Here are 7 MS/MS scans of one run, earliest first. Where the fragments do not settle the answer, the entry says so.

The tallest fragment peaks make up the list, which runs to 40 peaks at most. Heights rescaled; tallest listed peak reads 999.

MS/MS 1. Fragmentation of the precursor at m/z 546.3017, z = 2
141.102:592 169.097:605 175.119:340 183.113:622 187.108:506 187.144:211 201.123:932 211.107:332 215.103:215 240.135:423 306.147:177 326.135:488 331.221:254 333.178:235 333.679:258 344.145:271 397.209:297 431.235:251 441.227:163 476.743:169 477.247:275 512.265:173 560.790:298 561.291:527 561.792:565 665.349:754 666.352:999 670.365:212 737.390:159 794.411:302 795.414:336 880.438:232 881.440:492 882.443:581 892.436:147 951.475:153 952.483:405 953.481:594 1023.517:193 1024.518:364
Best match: FGTVAAVDRR
Estimated probability: 45%
Also possible: none in contention
Fragment annotation:
ion	m/z
y1	175.12
y2	331.22
b3	306.15
y6-NH3	670.37
Likely interfering peptide: EVDVAPAASGAPHAAGGR, charge 3, m/z 544.94; its peaks: b3 344.15, y5 431.24, y7 665.35, y10 880.44, y11 951.48

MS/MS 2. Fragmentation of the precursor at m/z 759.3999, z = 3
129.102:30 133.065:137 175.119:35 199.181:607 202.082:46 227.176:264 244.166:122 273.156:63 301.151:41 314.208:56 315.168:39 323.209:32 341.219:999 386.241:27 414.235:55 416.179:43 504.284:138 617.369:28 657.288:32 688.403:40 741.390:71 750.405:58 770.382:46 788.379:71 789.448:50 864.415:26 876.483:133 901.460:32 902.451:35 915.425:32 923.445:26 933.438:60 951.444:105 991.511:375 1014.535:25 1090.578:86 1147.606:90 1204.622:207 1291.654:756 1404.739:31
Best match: unidentified
Seems to contain ions of: ILSGGVDSTALYPPK, charge 2, m/z 759.41; its peaks: b2 227.18, y2 244.17, b3 314.21, y3 341.22, y4 504.28, y5 617.37, y6 688.40, y7 789.45, y8 876.48, b10 901.46, y9 991.51, y10 1090.58, y11 1147.61, y12 1204.62, y13 1291.65, y14 1404.74

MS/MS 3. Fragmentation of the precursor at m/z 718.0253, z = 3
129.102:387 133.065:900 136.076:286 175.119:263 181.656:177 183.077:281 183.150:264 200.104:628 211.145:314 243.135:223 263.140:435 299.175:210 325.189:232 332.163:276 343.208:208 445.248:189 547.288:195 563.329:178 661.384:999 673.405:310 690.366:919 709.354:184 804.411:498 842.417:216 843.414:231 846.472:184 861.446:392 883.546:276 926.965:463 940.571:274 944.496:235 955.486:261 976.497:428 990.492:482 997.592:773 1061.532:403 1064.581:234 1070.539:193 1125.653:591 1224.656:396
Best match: unidentified

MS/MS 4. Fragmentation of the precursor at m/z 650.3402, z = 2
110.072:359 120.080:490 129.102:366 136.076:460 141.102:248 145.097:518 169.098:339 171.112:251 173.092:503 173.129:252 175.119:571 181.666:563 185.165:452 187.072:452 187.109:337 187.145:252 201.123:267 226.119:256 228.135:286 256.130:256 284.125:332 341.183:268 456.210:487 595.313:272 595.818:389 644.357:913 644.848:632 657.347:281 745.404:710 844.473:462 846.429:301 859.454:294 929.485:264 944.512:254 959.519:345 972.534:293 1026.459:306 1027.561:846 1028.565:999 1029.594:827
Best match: no peptide assigned

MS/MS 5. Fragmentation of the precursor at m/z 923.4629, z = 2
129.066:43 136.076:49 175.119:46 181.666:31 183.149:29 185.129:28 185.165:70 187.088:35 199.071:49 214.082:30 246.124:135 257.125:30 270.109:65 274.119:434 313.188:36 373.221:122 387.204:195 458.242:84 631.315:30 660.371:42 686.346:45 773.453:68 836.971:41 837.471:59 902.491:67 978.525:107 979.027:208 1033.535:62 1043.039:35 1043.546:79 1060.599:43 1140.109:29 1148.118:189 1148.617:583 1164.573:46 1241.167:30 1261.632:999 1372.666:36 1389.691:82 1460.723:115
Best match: unassigned
Seems to contain ions of: SWIAQPMMELSTVPTR, charge 2, m/z 923.96; its peaks: y1 175.12, b2 274.12, y3 373.22, b3 387.20, b4 458.24, y6 660.37, y7 773.45, y8 902.49, y9 1033.54, y10 1164.57, y11 1261.63, y12 1389.69, y13 1460.72

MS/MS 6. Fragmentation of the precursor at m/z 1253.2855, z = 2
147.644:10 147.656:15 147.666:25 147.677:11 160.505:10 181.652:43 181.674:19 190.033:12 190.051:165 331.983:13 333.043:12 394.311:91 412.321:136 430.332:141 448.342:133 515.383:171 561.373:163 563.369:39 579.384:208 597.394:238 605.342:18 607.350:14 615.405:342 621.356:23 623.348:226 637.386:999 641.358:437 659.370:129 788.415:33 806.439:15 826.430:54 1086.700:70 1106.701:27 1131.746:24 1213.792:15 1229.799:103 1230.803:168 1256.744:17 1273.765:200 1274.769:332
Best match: none found

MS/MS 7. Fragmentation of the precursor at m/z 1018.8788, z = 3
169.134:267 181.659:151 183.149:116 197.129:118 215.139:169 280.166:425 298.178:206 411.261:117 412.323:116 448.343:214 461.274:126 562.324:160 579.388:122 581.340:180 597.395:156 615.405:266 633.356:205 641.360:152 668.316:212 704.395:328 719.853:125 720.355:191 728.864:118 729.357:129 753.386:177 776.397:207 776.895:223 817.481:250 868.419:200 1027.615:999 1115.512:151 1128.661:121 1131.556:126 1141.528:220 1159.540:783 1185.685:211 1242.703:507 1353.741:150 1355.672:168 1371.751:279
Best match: no peptide assigned

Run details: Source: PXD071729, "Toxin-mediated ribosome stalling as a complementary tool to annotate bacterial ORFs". Taxonomy: Mycobacterium tuberculosis H37Rv. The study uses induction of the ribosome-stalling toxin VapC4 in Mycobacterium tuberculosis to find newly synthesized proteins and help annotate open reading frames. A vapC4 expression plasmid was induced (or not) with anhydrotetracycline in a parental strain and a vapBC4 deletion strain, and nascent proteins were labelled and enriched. Peptides were generated by digestion with trypsin. Mass spectrometer used: Orbitrap Eclipse.